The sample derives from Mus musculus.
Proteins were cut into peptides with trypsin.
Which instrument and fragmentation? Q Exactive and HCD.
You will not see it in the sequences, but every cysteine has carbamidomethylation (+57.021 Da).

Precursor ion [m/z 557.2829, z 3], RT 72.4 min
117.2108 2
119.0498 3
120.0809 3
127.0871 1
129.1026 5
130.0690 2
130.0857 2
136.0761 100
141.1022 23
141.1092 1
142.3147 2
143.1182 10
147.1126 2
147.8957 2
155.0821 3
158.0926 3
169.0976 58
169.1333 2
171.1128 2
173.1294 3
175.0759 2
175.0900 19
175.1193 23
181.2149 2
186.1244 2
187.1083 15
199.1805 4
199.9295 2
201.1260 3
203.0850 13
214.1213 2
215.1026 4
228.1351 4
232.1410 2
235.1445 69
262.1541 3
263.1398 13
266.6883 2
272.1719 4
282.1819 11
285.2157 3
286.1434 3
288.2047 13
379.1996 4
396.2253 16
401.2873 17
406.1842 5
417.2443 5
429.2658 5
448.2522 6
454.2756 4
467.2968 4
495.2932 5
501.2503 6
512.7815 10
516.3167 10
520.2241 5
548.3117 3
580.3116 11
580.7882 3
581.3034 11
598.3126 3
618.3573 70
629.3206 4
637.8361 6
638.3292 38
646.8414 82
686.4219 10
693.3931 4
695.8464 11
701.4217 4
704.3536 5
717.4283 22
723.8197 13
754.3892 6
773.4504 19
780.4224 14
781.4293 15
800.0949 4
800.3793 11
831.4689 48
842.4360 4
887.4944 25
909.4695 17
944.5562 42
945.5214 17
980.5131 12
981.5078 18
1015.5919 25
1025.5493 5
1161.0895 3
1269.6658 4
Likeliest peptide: YVDPGNHNSGIDLLR, firm
Mods: none | Chemical formula: C72H112N22O24 | Theoretical neutral mass: 1668.8220 Da | Precursor mass error: +2.9 ppm | Bonds covered: 11 of 14 | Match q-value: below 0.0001 | Taxon: Mus musculus | Precursor neutral mass: 1668.827 Da | Order taken from the database: Y1-V2, G5-N6, G10-I11
Matched peaks: imm(Y) = 136.0761 | y12^2 = 646.8414 | a2 = 235.1445 | y12-NH3^2 = 638.3292 | y8 = 887.4944 | y1 = 175.1193 | y7 = 773.4504 | y3 = 401.2873 | VD-CO internal = 187.1083 | y2 = 288.2047 | b2 = 263.1398 | y13-NH3^2 = 695.8464 | y6 = 686.4219 | y9^2 = 512.7815 | GI-CO internal = 143.1182 | y4 = 516.3167 | y12-H2O^2 = 637.8361 | PGNHN internal = 520.2241 | PGNH internal = 406.1842 | y13^2 = 704.3536 | VD internal = 215.1026 | y11^2 = 598.3126 | y1-NH3 = 158.0926 | PG internal = 155.0821 | GI internal = 171.1128 | PG-CO internal = 127.0871